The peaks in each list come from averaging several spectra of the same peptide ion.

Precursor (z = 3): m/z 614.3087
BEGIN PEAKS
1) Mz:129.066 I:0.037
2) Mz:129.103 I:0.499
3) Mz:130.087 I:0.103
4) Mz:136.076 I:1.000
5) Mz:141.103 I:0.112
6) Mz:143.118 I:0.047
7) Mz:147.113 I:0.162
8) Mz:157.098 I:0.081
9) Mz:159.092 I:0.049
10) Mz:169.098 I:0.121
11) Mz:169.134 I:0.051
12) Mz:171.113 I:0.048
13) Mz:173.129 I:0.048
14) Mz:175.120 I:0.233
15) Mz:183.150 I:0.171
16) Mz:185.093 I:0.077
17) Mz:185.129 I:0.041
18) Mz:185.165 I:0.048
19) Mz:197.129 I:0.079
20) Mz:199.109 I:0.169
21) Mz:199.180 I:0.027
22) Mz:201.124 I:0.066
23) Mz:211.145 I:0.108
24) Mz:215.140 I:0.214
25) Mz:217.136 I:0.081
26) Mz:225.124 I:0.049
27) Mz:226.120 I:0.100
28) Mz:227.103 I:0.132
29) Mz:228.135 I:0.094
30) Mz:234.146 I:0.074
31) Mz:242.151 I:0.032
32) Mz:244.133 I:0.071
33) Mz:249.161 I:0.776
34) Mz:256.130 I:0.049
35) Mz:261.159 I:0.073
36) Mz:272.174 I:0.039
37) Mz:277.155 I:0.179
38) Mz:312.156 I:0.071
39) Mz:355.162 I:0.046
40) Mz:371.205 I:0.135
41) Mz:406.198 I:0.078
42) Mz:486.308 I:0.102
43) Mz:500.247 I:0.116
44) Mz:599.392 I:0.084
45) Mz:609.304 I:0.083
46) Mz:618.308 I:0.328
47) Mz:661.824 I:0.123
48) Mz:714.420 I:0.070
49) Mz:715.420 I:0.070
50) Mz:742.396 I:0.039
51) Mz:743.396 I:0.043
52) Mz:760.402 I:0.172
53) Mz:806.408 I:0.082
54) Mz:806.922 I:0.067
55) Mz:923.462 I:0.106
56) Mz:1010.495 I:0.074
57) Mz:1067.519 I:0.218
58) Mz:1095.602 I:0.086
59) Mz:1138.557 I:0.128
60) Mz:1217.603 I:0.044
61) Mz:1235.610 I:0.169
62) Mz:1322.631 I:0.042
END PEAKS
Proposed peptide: YIELSPAGSYFIEHSK
ID confidence: 99%
Theoretical neutral mass: 1839.9043 Da
Matched intensity: 68%
Cleavages seen: 13 of 15
Peak labels: int AG = 129.066, y1-H2O = 129.103, y1-NH3 = 130.087, Y immonium = 136.076, int PA-CO = 141.103, y1 = 147.113, int SP-CO = 157.098, int PA = 169.098, int LS-CO = 173.129, int SP = 185.093, int LS = 201.124, int PAG = 226.120, y2 = 234.146, a2 = 249.161, int SPA = 256.130, int FI = 261.159, b2 = 277.155, y3 = 371.205, b3 = 406.198, y4 = 500.247, y11-H2O 2+ = 609.304, y11 2+ = 618.308, y12 2+ = 661.824, y6-H2O = 742.396, y6 = 760.402, y7 = 923.462, y8 = 1010.495, y9 = 1067.519, y10 = 1138.557, y11-H2O = 1217.603, y11 = 1235.610, y12 = 1322.631

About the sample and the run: The sample analysed here came from Escherichia coli. Peptide fragmentation: HCD.